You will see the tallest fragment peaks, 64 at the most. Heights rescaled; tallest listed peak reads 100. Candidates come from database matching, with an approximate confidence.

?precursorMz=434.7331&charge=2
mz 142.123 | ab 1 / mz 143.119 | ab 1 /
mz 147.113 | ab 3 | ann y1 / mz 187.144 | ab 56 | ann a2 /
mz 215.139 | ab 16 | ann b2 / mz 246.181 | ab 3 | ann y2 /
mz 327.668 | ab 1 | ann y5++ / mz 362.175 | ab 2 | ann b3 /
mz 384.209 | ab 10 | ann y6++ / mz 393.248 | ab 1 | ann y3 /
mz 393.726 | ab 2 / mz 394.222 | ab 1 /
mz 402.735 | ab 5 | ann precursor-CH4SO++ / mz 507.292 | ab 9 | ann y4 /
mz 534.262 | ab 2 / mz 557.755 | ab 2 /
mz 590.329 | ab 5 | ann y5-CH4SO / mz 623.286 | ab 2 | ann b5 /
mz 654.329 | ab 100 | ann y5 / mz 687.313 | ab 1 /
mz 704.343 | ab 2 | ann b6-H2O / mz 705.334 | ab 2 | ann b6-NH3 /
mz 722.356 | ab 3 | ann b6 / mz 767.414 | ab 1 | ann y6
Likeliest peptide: TIM(ox)NFVK
Confidence: almost certain
Not ruled out: n/a
Modifications: oxidation on M3; Calculated mass: 867.4524 Da; Precursor mass error: -0.9 ppm; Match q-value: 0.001; Protein: High molecular weight rhoptry protein 2 (RhopH2, C0H571); Position in protein: 149-155; Species: Plasmodium falciparum; Neutral mass: 867.452 Da; Order taken from the database: none

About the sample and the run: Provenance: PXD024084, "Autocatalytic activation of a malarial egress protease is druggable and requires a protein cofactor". The sample was sourced from Plasmodium falciparum 3D7. Sample conditions: material: schizonts (in human erythrocytes); extract: anti-HA immunoprecipitate, SDS-PAGE gel band; fraction: gel band B. Protease used: trypsin. Instrument used: Orbitrap Fusion Lumos. Fragmentation used: CID.